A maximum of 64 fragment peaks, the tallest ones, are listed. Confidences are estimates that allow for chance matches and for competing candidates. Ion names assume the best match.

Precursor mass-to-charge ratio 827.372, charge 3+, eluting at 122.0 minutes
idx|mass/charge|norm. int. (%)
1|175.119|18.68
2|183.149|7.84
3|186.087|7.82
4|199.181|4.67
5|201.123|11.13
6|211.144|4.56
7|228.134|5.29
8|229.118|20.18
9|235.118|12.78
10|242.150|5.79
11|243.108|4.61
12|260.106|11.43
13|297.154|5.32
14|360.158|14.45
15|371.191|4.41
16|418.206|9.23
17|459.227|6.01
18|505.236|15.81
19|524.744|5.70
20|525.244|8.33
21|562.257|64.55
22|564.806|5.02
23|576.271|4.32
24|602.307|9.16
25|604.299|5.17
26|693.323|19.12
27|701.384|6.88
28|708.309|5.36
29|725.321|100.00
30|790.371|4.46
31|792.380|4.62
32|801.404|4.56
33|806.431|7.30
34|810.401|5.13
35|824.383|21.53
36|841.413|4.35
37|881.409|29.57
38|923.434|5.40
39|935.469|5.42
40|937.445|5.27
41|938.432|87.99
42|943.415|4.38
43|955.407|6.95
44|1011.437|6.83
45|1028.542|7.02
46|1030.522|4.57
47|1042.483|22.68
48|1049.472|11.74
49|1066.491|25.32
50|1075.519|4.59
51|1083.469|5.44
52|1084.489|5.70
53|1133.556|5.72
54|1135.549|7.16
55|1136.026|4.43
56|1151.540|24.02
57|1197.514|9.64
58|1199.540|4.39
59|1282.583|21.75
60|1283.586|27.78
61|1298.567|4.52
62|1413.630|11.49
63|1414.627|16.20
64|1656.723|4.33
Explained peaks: y1 +R = 175.119; y4 +GGE = 418.206; y5 +S = 505.236; y6 +G = 562.257; y7 +Y = 725.321; y8 +V = 824.383; y9 +G = 881.409; y10 +G = 938.432; y11 +Q = 1066.491; b2 +LD = 229.118; b3 +M = 360.158; b4 +V = 459.227; b8 = 935.469; b10 +TD = 1151.540; b10++ = 576.271; b11 +M = 1282.583; b12 +M = 1413.630; y11-NH3 = 1049.472; y11-H2O++ = 524.744; a2 = 201.123; int(QG) = 186.087; int(PH) = 235.118; int(QGG) = 243.108; int(MQ) = 260.106; int(PHLETD) = 693.323; y11-H2O++ M+1 = 525.244; b11 M+1 = 1283.586; b12 M+1 = 1414.627
Rank 1: LDMVPHLETDMMQGGVYGSGGER as its M+1 isotope (confidence 90%)
Mods: none; Chemical formula: C103H163N29O36S3; Calculated mass: 2478.0978 Da; Matched intensity: 74%; Bonds covered: 15 of 22; From protein: A-kinase anchor protein 8-like (AKAP8L, Q9ULX6); Organism: Homo sapiens; Neutral mass: 2479.094 Da (M+1 peak)

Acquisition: Organisms in this study: Homo sapiens and Mus musculus. Protease used: trypsin. MS instrument: Q Exactive.